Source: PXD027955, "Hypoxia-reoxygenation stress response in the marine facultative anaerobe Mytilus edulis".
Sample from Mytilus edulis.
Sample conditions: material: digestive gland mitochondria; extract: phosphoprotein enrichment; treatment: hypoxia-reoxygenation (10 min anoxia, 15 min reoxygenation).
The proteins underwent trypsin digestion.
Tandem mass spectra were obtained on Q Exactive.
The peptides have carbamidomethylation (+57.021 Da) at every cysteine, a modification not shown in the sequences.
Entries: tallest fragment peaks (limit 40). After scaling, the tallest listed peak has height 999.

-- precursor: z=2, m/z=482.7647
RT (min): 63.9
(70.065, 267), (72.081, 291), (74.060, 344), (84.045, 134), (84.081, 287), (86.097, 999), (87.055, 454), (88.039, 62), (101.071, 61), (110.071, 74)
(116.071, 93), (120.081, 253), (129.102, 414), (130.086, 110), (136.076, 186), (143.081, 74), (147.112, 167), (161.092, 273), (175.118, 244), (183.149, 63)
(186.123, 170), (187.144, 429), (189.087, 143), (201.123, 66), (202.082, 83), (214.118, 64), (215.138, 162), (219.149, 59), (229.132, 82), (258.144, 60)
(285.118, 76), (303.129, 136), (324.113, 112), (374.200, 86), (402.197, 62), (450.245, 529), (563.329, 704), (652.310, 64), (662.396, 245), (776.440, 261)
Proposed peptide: TSNVLGFAR (near certain)
Modified residues: none
Formula: C42H69N13O13
Monoisotopic mass: 963.5138 Da
Precursor error: +1.1 ppm
Protein match: SPG7 (MEDL_35128, A0A8S3SYF0)
Order taken from the database: T1-S2, G6-A8
Labelled peaks:
immonium V	72.081
a1	74.060
immonium L/I	86.097
immonium N	87.055
immonium F	120.081
a2	161.092
y1	175.118
internal NV-CO	186.123
b2	189.087
internal SN	202.082
internal NV	214.118
y2-NH3	229.132
b3-H2O	285.118
b3	303.129
a4	374.200
b4	402.197
y4	450.245
y5	563.329
y6	662.396
y7	776.440